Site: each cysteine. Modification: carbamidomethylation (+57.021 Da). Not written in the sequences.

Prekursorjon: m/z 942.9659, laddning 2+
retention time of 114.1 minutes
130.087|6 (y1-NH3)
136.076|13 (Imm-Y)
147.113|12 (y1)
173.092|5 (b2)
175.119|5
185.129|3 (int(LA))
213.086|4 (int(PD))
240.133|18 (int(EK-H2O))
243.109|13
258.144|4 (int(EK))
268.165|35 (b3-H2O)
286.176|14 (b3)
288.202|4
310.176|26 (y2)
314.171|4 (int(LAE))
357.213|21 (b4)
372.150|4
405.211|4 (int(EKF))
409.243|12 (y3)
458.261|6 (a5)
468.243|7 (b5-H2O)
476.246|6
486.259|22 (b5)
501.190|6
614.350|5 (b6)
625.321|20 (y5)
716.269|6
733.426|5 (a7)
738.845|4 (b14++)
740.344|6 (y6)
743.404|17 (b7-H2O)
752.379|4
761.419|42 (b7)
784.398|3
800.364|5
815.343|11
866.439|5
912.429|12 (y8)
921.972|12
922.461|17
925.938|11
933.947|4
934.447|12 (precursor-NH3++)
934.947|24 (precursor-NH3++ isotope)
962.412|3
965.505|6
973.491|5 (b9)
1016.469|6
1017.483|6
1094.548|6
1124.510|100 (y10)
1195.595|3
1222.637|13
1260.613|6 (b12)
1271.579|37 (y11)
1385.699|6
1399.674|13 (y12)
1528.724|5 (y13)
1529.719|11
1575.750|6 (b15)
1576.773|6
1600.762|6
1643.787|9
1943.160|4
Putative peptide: ATLAEKFPDATDSEVYK
Assignment confidence: confident
Calculated monoisotopic mass: 1883.9153 Da
Mass error: +1.0 ppm
Intensity explained: 73%
Backbone bonds with an ion: 12 of 16
Neutral mass: 1883.917 Da
Residues the ladder does not order: A1-T2, P8-D9, A10-T11, S13-E14
Likely co-fragmented peptide: NQEEYKEVNFTSELR, charge 2, m/z 943.45; its peaks: y1 175.119, b2 243.109, y2 288.202, b3 372.150, b4 501.190, y7 866.439, y8 965.505, y9 1094.548, y10 1222.637, y11 1385.699, y13 1643.787

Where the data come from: Species sampled: Homo sapiens. The sample: strain: LoVo. Protein digestion was performed with trypsin. The fragmentation method was HCD.